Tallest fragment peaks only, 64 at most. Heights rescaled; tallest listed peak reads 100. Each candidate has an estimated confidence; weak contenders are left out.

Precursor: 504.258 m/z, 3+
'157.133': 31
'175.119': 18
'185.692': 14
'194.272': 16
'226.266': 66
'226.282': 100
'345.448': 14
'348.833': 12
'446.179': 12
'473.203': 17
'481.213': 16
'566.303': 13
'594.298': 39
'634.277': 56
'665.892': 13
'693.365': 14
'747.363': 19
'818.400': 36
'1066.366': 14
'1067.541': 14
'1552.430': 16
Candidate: SHQGAIVAIENSER (confidence 0.90)
Mods: none | Calculated mass: 1509.7536 Da | Intensity explained: 38% | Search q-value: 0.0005 | Taxon: Chlamydomonas reinhardtii | Precursor neutral mass: 1509.752 Da | Residues whose order the peaks leave open: S1-A5, E10-E13
Matched peaks: 175.12 y1 | 634.28 y5 | 747.36 y6 | 818.40 y7 | 481.21 b5 | 594.30 b6 | 693.37 b7 | 566.30 a6

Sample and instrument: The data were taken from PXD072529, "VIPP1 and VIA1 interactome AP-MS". The study's record names Synechocystis sp. PCC 6803 and Chlamydomonas reinhardtii. Experimental condition: extract: co-immunoprecipitation eluate, in-gel trypsin digest. The protease here was trypsin. The experiment used HCD for fragmentation.